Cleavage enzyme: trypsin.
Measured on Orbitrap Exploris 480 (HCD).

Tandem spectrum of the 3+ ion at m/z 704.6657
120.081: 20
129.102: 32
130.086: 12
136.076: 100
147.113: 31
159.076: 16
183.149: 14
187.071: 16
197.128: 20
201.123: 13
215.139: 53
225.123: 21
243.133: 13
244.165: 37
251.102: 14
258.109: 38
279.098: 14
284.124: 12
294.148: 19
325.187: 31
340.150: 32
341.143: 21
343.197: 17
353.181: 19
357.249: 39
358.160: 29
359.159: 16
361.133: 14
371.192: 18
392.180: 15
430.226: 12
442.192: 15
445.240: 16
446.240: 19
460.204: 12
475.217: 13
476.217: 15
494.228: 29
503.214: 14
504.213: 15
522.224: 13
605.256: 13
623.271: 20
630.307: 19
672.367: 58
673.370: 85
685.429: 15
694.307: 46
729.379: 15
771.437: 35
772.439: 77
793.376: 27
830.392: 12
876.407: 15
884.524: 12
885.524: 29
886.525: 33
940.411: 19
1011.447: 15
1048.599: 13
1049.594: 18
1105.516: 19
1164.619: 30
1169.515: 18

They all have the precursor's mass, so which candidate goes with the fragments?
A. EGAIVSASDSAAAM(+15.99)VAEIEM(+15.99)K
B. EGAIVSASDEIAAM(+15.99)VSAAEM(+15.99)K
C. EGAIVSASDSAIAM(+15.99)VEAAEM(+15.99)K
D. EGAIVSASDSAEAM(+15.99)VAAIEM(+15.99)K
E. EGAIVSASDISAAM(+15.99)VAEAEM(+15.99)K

(E)

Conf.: 0.99
Identified fragments:
ion	m/z
y1-H2O	129.102
y1-NH3	130.086
y1	147.113
a2	159.076
b2	187.071
b3	258.109
y2	294.148
a4	343.197
b4-H2O	353.181
internal-SASD	361.133
b4	371.192
y4-H2O	476.217
y4	494.228
y5-H2O	605.256
y5	623.271
y6-CH4SO	630.307
y6	694.307
y7-CH4SO	729.379
y7	793.376
b9	830.392
y8-CH4SO	876.407
y8	940.411
y9	1011.447
y11-CH4SO	1105.516
y11	1169.515